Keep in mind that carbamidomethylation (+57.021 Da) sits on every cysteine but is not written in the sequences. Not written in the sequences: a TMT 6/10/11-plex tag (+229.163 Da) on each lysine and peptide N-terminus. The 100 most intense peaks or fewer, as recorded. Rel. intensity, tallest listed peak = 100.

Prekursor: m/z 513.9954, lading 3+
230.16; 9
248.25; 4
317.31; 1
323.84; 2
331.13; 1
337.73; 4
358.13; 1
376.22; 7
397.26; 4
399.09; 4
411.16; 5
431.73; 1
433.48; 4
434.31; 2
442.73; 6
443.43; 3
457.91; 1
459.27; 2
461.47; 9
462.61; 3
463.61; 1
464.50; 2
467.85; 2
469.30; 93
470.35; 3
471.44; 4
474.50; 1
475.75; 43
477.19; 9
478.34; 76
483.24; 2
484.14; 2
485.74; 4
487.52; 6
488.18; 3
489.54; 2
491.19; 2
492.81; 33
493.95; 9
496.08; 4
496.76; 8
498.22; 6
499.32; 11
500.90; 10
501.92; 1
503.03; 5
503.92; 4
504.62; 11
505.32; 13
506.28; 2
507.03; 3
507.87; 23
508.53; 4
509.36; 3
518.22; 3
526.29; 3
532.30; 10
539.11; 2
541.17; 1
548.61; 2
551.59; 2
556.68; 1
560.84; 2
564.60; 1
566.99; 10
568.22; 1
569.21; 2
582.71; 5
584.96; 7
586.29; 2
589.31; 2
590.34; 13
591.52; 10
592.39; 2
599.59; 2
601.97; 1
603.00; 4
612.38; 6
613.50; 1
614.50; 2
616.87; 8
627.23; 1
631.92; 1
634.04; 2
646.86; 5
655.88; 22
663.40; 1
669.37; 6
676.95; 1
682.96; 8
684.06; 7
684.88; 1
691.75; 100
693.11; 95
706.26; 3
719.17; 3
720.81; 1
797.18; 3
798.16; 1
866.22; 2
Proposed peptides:
  SKFELTK (confidence 0.90)
Formula: C63[13C]12H125N12[15N]3O18
Calculated monoisotopic mass: 1538.9641 Da
Intensity explained: 10%
Stretches of unproven order: S1-E4
Ions assigned:
376.22	y1
477.19	y2
590.34	y3
475.75	b4^2+
532.30	b5^2+

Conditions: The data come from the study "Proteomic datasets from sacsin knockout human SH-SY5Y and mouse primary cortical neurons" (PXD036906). In terms of species, the sample is from Mus musculus. Digestion protease: trypsin. For these spectra the fragmentation method was CID. MS2 resolution: low (0.5 m/z tolerance).